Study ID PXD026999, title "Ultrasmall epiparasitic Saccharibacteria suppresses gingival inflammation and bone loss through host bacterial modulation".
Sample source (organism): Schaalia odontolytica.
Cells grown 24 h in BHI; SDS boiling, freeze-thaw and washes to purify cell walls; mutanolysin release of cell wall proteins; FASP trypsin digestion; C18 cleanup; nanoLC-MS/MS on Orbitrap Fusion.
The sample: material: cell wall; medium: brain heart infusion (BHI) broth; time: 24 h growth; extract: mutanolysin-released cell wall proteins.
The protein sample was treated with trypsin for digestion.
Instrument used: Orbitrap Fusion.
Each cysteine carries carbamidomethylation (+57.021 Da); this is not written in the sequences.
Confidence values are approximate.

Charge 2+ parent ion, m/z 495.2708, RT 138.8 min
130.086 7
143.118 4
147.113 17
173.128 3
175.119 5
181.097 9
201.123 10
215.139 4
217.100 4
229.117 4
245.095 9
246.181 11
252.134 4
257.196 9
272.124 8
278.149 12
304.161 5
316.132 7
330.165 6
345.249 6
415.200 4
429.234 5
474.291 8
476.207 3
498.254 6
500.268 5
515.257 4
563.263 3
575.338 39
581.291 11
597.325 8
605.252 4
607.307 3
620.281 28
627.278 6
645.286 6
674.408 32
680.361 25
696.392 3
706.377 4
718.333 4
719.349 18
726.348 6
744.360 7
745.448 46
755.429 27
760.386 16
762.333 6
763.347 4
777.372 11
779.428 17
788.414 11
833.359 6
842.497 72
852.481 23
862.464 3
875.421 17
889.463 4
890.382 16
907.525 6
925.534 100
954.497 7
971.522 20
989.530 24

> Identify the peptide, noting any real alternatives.
M(ox)PAVTEVVK, 99%

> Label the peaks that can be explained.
[(130.09, "y1-NH3"), (147.11, "y1"), (181.10, "b2-CH4SO"), (217.10, "a2"), (245.10, "b2"), (246.18, "y2"), (252.13, "b3-CH4SO"), (316.13, "b3"), (330.17, "int. VTE"), (345.25, "y3"), (415.20, "b4"), (429.23, "int. VTEV"), (474.29, "y4"), (498.25, "int. PAVTE"), (575.34, "y5"), (581.29, "b6-CH4SO"), (597.33, "int. PAVTEV"), (627.28, "b6-H2O"), (645.29, "b6"), (674.41, "y6"), (680.36, "b7-CH4SO"), (726.35, "b7-H2O"), (744.36, "b7"), (745.45, "y7"), (779.43, "b8-CH4SO"), (842.50, "y8"), (989.53, "precursor")]

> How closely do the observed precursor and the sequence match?
theoretical_mz=495.2704; error=+0.7 ppm.

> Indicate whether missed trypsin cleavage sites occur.
Zero.

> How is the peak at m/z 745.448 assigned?
The identity of the m/z 745.448 peak is y7: the last 7 residues (AVTEVVK), charge 1+.

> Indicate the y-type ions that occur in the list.
y1, y2, y3, y4, y5, y6, y7 and y8.